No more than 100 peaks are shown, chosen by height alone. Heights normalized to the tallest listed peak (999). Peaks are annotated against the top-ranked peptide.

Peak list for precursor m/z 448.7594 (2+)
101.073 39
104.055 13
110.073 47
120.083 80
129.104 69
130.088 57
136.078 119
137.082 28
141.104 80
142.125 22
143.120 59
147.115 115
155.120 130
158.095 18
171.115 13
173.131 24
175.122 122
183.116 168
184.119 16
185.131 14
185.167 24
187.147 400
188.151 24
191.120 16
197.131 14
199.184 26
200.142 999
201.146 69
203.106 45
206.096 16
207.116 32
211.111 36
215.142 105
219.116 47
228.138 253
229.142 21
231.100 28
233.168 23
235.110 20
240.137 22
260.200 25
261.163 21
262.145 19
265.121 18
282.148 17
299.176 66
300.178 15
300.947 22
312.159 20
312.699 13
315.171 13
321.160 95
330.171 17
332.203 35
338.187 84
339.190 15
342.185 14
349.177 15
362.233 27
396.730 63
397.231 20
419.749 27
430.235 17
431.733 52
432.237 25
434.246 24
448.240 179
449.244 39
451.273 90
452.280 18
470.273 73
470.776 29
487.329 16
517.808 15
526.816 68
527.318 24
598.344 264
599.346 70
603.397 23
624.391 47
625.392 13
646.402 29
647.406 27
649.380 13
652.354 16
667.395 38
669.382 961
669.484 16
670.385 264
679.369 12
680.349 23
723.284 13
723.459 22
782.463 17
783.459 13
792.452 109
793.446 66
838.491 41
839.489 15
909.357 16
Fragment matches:
- 120.083: imm F
- 136.078: imm Y
- 137.082: imm Y iso1
- 158.095: y1-NH3
- 175.122: y1
- 185.131: int IA
- 191.120: int AF-CO
- 200.142: a2
- 201.146: a2 iso1
- 211.111: b2-NH3
- 219.116: int AF
- 228.138: b2
- 229.142: b2 iso1
- 233.168: int FI-CO
- 261.163: int FI
- 282.148: b3-NH3
- 299.176: b3
- 300.178: b3 iso1
- 321.160: y2-NH3
- 332.203: int IAF
- 338.187: y2
- 339.190: y2 iso1
- 434.246: y3-NH3
- 451.273: y3
- 452.280: y3 iso1
- 598.344: y4
- 599.346: y4 iso1
- 652.354: y5-NH3
- 669.382: y5
- 670.385: y5 iso1
- 782.463: y6
Match: NIAFIYR - 0.99
Mods: none | Chemical formula: C43H65N11O10 | Share of listed intensity explained: 57% | Backbone bonds with an ion: 6 of 6 | Precursor neutral mass: 895.504 Da

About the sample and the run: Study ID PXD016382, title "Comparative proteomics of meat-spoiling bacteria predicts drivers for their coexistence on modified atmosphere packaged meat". Recorded for this sample: material: bacterial cells; medium: meat simulation medium; time: exponential growth phase. Peptides were generated by digestion with trypsin. How were the spectra acquired? On Q Exactive HF-X, using HCD.